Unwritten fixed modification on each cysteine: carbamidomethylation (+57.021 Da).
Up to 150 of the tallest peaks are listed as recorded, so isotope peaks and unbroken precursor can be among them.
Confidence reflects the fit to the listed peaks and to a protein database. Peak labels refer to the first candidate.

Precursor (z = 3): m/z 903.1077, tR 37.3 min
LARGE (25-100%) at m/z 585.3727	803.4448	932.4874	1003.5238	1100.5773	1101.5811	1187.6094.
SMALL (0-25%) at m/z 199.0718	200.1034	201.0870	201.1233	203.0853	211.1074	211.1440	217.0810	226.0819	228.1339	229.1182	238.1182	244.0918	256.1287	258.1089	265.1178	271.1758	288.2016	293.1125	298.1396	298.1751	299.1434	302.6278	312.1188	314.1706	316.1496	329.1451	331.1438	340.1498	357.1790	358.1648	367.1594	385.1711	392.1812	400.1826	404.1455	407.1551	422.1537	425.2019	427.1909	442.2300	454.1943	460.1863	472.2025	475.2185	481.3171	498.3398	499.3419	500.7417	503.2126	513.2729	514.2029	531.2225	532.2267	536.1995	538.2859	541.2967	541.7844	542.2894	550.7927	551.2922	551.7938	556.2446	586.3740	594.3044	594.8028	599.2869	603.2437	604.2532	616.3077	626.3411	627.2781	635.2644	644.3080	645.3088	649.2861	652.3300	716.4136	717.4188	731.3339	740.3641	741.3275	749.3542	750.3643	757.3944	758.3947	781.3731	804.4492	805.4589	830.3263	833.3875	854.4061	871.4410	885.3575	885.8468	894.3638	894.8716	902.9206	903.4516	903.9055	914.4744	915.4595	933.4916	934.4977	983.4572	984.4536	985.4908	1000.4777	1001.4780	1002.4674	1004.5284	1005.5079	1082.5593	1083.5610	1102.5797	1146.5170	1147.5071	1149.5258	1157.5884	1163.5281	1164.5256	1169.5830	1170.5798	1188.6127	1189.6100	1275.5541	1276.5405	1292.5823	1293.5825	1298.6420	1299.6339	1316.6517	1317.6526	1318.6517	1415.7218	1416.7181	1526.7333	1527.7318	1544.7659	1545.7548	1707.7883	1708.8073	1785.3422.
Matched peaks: 1100.5773: y_10 | 803.4448: y_7 | 1101.5811: y_10 13C | 1187.6094: y_11 | 932.4874: y_8 | 1003.5238: y_9 | 585.3727: y_5 | 1316.6517: y_12 | 498.3398: y_4 | 716.4136: y_6 | 1188.6127: y_11 13C | 644.3080: b_6 | 804.4492: y_7 13C | 1000.4777: b_9 | 1317.6526: y_12 13C | 933.4916: y_8 13C | 298.1396: PAE internal | 531.2225: b_5 | 1102.5797: y_10 13C2 | 550.7927: y_10^2 | 757.3944: b_7 | 293.1125: EY internal | 1004.5284: y_9 13C | 329.1451: AQE internal | 331.1438: b_3 | 385.1711: ESPA internal | 1415.7218: y_13 | 1001.4780: b_9 13C | 551.2922: y_10^2 13C | 244.0918: NE internal | 229.1182: EV internal | 586.3740: y_5 13C | 536.1995: NEYE internal | 1298.6420: y_12-H2O | 1292.5823: b_11 | 1189.6100: y_11 13C2 | 1416.7181: y_13 13C | 914.4744: y_8-H2O | 357.1790: LNE internal | 256.1287: SPA internal | 460.1863: b_4 | 717.4188: y_6 13C | 407.1551: NEY internal | 258.1089: QE internal | 645.3088: b_6 13C | 1318.6517: y_12 13C2 | 499.3419: y_4 13C | 481.3171: y_4-NH3 | 983.4572: b_9-NH3 | 1544.7659: y_14 | 201.1233: EV-CO internal | 1082.5593: y_10-H2O | 871.4410: b_8 | 200.1034: AQ internal | 288.2016: y_2 | 203.0853: b_2 | 400.1826: AQEA internal | 805.4589: y_7 13C2 | 199.0718: ES-H2O internal | 1293.5825: b_11 13C | 1083.5610: y_10-H2O 13C | 314.1706: EAL internal | 934.4977: y_8 13C2 | 758.3947: b_7 13C | 627.2781: b_6-NH3 | 532.2267: b_5 13C | 1146.5170: b_10-NH3 | 541.7844: y_10-H2O^2 | 217.0810: ES internal | 594.3044: y_11^2 | 201.0870: EA internal | 228.1339: LN internal | 1275.5541: b_11-NH3 | 211.1074: EV-H2O internal | 422.1537: EYE internal | 542.2894: y_10-H2O^2 13C | 404.1455: EYE-H2O internal | 316.1496: VES internal | 740.3641: b_7-NH3 | 392.1812: YEV internal | 211.1440: PI internal | 915.4595: y_8-NH3 | 603.2437: PAESMS internal | 984.4536: b_9-NH3 13C | 271.1758: y_2-NH3 | 551.7938: y_10^2 13C2 | 238.1182: SPA-H2O internal | 265.1178: EY-CO internal | 442.2300: QEAL internal | 594.8028: y_11^2 13C | 226.0819: NE-H2O internal | 299.1434: PAE internal 13C | 298.1751: SPI internal
Peptide call: MAQEALLNEYEVESPAESMSPILR 0.99
Elemental formula: C116H187N29O41S2
Theoretical neutral mass: 2706.2881 Da
Error: +4.9 ppm
Explained intensity: 83%
Bond coverage: 20 of 23
Protein match: Skeleton-binding protein 1 (PF3D7_0501300, Q8I487)
Residues whose order the peaks leave open: M1-A2, P21-I22, L23-R24

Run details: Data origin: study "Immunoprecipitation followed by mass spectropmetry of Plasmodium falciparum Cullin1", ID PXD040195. The sample originates from Plasmodium falciparum 3D7. Recorded for this sample: material: parasite lysate (asexual erythrocytic stages); genotype: GFP-expressing control; treatment: GFP-Trap immunoprecipitation; time: asynchronous culture; medium: RPMI 1640-albumax with human erythrocytes; extract: GFP-Trap eluate, in-gel tryptic digest. Proteolysis: trypsin. The peptide ions were fragmented by HCD; the mass spectrometer was Q Exactive HF.